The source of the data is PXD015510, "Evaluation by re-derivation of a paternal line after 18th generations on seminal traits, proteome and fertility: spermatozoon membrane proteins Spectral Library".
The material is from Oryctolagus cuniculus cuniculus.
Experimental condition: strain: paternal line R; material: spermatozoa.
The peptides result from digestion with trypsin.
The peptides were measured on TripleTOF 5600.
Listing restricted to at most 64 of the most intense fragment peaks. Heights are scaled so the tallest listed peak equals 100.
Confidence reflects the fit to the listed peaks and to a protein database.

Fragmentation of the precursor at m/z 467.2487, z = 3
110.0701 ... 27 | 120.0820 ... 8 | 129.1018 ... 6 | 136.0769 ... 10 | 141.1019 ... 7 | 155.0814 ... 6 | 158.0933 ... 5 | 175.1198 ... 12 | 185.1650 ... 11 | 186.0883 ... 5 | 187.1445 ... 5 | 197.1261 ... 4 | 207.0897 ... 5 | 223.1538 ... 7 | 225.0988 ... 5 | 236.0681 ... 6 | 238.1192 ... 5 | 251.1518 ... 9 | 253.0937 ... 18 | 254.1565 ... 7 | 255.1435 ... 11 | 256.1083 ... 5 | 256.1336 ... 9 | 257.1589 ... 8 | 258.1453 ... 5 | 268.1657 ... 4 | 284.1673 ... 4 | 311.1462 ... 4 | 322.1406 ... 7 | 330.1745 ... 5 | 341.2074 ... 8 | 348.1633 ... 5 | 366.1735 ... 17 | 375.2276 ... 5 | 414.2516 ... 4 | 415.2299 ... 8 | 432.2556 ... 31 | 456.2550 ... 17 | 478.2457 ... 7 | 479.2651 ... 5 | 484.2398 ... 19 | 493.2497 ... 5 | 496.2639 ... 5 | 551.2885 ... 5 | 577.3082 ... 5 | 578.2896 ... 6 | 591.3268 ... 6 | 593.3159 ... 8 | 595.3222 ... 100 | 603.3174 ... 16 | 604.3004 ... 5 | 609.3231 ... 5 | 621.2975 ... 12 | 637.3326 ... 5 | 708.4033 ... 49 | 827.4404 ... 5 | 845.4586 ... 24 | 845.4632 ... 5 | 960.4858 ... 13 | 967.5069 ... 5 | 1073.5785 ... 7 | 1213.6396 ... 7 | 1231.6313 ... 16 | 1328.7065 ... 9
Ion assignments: 175.1198 y1, 375.2276 y3, 432.2556 y4, 595.3222 y5, 708.4033 y6, 845.4632 y7, 960.4858 y8, 1073.5785 y9, 1231.6313 y11, 1328.7065 y12, 158.0933 y1-NH3, 257.1589 y2-NH3, 414.2516 y4-H2O, 415.2299 y4-NH3, 577.3082 y5-H2O, 578.2896 y5-NH3, 827.4404 y7-H2O, 1213.6396 y11-H2O, 604.3004 b12-H2O++, 141.1019 a2, 155.0814 int(PG), 223.1538 int(HL-CO), 225.0988 int(DH-CO), 251.1518 int(HL), 253.0937 int(DH), 258.1453 int(GTV), 322.1406 int(YGT), 484.2398 int(PGTLD), 621.2975 int(PGTLDH), 110.0701 H immonium, 136.0769 Y immonium
Assignment: APGTLDHLYGTVR
Est. probability: 99%
Modifications: none; Chemical formula: C62H98N18O19; Precursor error: -0.9 ppm; Explained intensity: 64%; Cleavages seen: 10 of 12; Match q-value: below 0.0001; Protein's organism: Oryctolagus cuniculus; Observed mass: 1398.724 Da